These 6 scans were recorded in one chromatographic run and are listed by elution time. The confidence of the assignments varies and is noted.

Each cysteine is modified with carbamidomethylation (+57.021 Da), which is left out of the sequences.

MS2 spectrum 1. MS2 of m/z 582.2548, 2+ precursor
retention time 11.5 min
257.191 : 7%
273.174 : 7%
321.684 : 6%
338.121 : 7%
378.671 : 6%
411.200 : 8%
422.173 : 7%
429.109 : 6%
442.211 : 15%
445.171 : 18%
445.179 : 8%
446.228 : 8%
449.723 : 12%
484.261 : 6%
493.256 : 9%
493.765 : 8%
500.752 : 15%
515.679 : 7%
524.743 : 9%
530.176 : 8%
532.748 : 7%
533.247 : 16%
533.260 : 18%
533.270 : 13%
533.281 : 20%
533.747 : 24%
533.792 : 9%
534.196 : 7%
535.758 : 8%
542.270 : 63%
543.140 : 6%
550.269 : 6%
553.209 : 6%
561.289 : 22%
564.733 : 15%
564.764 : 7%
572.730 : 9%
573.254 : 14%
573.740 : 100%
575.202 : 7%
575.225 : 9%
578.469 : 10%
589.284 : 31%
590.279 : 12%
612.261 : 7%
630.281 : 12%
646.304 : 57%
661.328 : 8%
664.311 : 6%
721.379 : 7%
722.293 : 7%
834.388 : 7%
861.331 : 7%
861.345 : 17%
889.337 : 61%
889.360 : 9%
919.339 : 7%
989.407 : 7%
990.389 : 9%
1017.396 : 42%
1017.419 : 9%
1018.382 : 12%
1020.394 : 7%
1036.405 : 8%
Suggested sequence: RGGGGGFGY[+79.9663]QK - 99%
Bonds covered: 5 of 10
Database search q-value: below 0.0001
Ions assigned: {"575.225": "y4", "722.293": "y5", "442.211": "b6", "589.284": "b7", "646.304": "b8", "889.337": "b9", "445.171": "b9²⁺", "1017.396": "b10", "561.289": "a7", "861.345": "a9", "989.407": "a10", "533.260": "p-H3PO4²⁺", "573.254": "p-H2O²⁺", "573.740": "p-NH3²⁺"}

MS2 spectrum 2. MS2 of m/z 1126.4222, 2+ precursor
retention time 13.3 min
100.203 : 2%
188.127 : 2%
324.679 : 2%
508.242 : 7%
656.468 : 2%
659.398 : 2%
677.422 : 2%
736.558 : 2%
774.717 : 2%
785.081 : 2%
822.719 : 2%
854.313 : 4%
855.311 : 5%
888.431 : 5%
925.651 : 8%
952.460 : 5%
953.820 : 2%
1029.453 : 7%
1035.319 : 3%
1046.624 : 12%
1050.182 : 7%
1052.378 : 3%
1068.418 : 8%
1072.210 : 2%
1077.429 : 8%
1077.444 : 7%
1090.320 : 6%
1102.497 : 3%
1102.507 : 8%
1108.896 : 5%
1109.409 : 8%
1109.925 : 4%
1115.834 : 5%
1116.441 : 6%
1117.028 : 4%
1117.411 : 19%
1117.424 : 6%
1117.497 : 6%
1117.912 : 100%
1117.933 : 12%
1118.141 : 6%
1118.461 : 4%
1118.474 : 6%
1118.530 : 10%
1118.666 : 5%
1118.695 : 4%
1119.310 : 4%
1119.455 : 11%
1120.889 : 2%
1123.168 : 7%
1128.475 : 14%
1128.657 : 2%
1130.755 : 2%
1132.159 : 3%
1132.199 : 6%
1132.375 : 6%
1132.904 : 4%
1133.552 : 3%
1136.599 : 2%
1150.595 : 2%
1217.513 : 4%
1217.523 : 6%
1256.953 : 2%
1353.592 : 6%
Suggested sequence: QRGS[+79.9663]ETDT[+79.9663]DSEIHESASDK - 30% or QRGS[+79.9663]ET[+79.9663]DTDSEIHESASDK - 15% or QRGSET[+79.9663]DT[+79.9663]DSEIHESASDK - 10%
Ions assigned under the best match: {"508.242": "y9²⁺", "1102.497": "y10", "1217.523": "y11", "854.313": "b7", "1035.319": "b8", "1052.378": "b9-H3PO4", "1077.429": "p-H3PO4²⁺", "1117.424": "p-H2O²⁺", "1117.912": "p-NH3²⁺", "1117.933": "p-H2O²⁺+i"}

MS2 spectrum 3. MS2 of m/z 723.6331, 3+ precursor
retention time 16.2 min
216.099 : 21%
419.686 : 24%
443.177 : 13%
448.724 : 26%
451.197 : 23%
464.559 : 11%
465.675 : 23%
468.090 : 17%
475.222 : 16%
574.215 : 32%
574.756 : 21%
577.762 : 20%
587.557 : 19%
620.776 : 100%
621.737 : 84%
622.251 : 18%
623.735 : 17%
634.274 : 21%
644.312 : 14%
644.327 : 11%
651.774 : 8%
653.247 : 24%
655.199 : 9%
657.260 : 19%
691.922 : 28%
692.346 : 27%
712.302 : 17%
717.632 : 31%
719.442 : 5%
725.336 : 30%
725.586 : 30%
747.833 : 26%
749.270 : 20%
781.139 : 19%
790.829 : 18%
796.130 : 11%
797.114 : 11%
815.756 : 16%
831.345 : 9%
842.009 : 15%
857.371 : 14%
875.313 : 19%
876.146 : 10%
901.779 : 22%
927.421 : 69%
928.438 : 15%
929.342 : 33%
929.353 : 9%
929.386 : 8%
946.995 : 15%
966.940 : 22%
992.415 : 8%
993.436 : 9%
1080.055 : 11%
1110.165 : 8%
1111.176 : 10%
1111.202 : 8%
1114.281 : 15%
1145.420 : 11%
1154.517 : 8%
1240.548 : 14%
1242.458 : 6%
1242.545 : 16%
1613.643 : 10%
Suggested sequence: SRSEPSPDAPESPSSCS[+79.9663]PSK - 55% or SRSEPSPDAPESPSS[+79.9663]CSPSK - 15% or SRSEPSPDAPESPSSCSPS[+79.9663]K - 10% or SRSEPSPDAPESPS[+79.9663]SCSPSK - 5%
Ions assigned under the best match: {"929.342": "y8", "1145.420": "y10", "1242.458": "y11", "621.737": "y11²⁺", "657.260": "y12²⁺", "644.312": "b6", "927.421": "b9", "1240.548": "b12", "620.776": "b12²⁺", "419.686": "b8-H2O²⁺", "747.833": "b15-NH3²⁺", "717.632": "p-H2O³⁺"}

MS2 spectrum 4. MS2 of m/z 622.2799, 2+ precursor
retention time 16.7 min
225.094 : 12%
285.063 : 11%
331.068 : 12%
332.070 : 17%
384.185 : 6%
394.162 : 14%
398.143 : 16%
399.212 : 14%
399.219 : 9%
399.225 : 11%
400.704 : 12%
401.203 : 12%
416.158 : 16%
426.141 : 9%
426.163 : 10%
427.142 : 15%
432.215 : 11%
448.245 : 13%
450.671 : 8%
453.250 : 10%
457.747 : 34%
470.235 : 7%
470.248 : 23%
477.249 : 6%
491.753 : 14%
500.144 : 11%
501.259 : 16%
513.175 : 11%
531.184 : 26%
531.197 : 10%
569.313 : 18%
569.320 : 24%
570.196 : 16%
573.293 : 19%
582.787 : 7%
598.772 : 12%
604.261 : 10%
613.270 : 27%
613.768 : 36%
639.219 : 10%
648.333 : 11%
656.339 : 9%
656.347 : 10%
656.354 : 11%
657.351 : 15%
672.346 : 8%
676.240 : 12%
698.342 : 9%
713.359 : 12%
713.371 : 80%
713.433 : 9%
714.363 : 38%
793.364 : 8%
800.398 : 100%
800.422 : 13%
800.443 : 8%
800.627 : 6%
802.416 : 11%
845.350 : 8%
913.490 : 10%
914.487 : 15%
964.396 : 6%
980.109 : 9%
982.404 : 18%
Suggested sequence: Y[+79.9663]SLSGSVAHSR - 99%
Bonds covered: 8 of 10
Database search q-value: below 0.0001
Ions assigned: {"399.212": "y3", "470.248": "y4", "569.313": "y5", "656.347": "y6", "713.371": "y7", "800.398": "y8", "400.704": "y8²⁺", "913.490": "y9", "331.068": "b2", "531.184": "b4", "845.350": "b8", "982.404": "b9", "448.245": "y9-H2O²⁺", "491.753": "y10-H2O²⁺", "426.141": "b3-H2O", "513.175": "b4-H2O", "570.196": "b5-H2O", "964.396": "b9-H2O", "416.158": "a3", "573.293": "p-H3PO4²⁺", "613.270": "p-H2O²⁺", "613.768": "p-NH3²⁺", "401.203": "y8²⁺+i"}

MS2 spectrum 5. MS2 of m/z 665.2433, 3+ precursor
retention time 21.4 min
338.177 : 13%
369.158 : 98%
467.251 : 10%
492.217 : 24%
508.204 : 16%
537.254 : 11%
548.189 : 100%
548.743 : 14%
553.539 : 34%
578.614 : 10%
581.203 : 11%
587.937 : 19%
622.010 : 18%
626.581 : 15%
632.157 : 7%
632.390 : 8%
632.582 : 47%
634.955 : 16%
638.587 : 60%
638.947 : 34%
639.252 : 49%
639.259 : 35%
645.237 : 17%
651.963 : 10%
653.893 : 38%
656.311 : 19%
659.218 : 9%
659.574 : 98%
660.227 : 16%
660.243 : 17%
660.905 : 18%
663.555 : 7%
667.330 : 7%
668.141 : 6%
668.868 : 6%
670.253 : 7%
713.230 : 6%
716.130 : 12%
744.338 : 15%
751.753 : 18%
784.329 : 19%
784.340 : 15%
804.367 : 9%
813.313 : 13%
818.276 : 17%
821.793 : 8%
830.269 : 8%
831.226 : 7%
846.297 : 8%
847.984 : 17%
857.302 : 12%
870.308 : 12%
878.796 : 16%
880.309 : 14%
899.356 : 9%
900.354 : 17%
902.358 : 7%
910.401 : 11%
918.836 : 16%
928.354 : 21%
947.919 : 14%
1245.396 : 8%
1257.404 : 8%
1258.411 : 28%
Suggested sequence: GYDRYEDY[+79.9663]DY[+79.9663]RYR - 65% or GYDRYEDY[+79.9663]DYRY[+79.9663]R - 20%
Ions assigned under the best match: {"338.177": "y2", "369.158": "y4²⁺", "548.189": "y6²⁺", "751.753": "y9²⁺", "553.539": "y10³⁺", "492.217": "b4", "784.329": "b6", "899.356": "b7", "1257.404": "b9", "878.796": "y11-NH3²⁺", "632.582": "p-H3PO4³⁺", "659.574": "p-NH3³⁺"}

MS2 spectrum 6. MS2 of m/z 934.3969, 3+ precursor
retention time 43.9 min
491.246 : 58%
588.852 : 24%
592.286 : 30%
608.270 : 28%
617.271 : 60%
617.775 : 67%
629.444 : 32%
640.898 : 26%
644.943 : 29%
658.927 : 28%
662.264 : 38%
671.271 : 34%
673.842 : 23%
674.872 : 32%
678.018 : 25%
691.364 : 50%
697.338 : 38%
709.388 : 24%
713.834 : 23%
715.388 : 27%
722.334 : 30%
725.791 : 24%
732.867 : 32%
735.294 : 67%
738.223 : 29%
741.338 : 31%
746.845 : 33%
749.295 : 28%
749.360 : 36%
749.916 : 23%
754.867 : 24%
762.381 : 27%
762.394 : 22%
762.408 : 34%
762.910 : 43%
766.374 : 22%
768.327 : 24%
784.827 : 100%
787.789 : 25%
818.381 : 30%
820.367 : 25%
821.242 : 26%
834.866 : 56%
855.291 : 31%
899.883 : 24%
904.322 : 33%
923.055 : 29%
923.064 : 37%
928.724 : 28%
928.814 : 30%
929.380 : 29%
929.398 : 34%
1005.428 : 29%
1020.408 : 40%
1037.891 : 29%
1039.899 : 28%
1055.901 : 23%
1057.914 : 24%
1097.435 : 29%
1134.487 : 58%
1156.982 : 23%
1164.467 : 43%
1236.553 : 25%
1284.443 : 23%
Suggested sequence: FDLVY[+79.9663]HNENGAEVVEY[+79.9663]AVTQESK - 90%
Bonds covered: 8 of 22
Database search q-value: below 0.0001
Ions assigned: {"491.246": "y4", "592.286": "y5", "691.364": "y6", "762.394": "y7", "1005.428": "y8", "1134.487": "y9", "617.271": "y10²⁺", "735.294": "b12²⁺", "784.827": "b13²⁺", "1020.408": "b16²⁺", "1055.901": "b17²⁺", "608.270": "y10-H2O²⁺", "722.334": "y12-H2O²⁺", "662.264": "b11-NH3²⁺", "928.724": "p-NH3³⁺", "617.775": "y10²⁺+i"}

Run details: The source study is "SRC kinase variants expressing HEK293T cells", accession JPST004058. In terms of species, the sample is from Homo sapiens. Conditions of this sample: strain: HEK293T; material: cell lysate; extract: TiO2 phosphopeptide enrichment. The enzyme used for digestion was trypsin.